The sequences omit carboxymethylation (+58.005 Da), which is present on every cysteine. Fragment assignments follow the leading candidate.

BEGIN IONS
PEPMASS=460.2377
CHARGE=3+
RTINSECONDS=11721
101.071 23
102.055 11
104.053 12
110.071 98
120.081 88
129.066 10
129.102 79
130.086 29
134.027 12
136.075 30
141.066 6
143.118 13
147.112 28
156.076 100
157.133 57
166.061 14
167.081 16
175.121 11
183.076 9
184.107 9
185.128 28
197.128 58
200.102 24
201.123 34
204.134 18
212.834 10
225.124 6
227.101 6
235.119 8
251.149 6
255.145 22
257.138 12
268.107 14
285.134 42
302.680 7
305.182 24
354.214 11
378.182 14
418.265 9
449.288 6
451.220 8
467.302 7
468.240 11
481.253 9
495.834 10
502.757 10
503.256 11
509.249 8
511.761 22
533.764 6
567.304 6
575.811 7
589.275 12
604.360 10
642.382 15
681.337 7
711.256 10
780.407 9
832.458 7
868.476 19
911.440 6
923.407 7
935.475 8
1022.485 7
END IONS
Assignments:
y1 +H: 156.076
y2 +V: 255.145
y3 +V: 354.214
y4 +I: 467.302
y5 +H: 604.360
y5^2: 302.680
y8 +CGL: 935.475
y8^2: 468.240
y9^2 +M: 533.764
b2 +LA: 185.128
y4-H2O: 449.288
y10-NH3^2: 589.275
a2: 157.133
Q immonium: 101.071
M immonium: 104.053
H immonium: 110.071
First choice: LAQMCGLHIVVH 0.99
Modifications: only the fixed ones; Formula: C60H99N17O16S2; Error: +1.1 ppm; Intensity explained: 34%; Cleavages seen: 8 of 11; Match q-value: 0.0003; Peptide ends: one end was not made by the enzyme

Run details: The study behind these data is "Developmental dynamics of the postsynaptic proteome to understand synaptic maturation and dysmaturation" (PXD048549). The study's record names Callithrix jacchus and Mus musculus. The study tracks how the protein composition of the postsynaptic density changes during brain development in mice (2 to 12 weeks) and common marmosets (0 to 24 months) using label-free proteomics of purified postsynaptic density fractions. This dataset holds a single marmoset brain run, so it supports no within-dataset comparison. Sample details: health: normal; time: adult; extract: postsynaptic density fraction. Enzyme: trypsin. Fragmentation: HCD; instrument: Q Exactive HF-X.